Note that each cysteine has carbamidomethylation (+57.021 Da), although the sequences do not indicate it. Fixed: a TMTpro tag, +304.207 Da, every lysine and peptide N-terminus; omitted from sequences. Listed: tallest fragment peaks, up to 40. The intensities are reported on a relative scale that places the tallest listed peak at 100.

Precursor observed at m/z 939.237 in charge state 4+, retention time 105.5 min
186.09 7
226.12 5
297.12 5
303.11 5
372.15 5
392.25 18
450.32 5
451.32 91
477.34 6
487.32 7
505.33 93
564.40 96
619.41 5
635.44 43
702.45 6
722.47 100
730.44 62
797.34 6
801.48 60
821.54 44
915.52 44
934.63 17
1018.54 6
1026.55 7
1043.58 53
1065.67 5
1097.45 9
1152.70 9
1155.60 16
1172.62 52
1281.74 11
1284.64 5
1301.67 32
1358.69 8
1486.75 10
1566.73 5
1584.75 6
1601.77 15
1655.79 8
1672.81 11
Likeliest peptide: SLPQANQEEGQDACAASLANIESMLVSAIK (confidence 99%)
Theoretical neutral mass: 3752.9210 Da; Bonds covered: 21 of 29; Source protein: Myosin phosphatase Rho interacting protein (Mprip, A0A0G2JUR5); Location: 1487-1516; Species: Rattus norvegicus; Observed mass: 3752.919 Da
Assigned peaks:
186.09: internal AN
226.12: internal PQ
303.11: internal ACA
372.15: internal NQE
392.25: b1
451.32: y1
477.34: a2
487.32: b2-H2O
505.33: b2
564.40: y2
635.44: y3
702.45: a4
722.47: y4
730.44: b4
801.48: b5
821.54: y5
915.52: b6
934.63: y6
1026.55: b7-NH3
1043.58: b7
1065.67: y7
1152.70: y8
1155.60: b8-NH3
1172.62: b8
1281.74: y9
1284.64: b9-NH3
1301.67: b9
1358.69: b10
1486.75: b11
1584.75: b12-NH3
1601.77: b12
1655.79: b13-NH3
1672.81: b13

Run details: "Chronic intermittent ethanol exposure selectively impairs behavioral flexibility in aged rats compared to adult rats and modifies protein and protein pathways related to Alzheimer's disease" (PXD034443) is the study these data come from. This sample is of Rattus norvegicus origin. Sample conditions: material: hippocampus; time: aged (70 weeks old at start); tmt mix: ethanol gavage and water gavage rats; fraction: 4. The proteins underwent trypsin digestion. These spectra were measured on Q Exactive HF.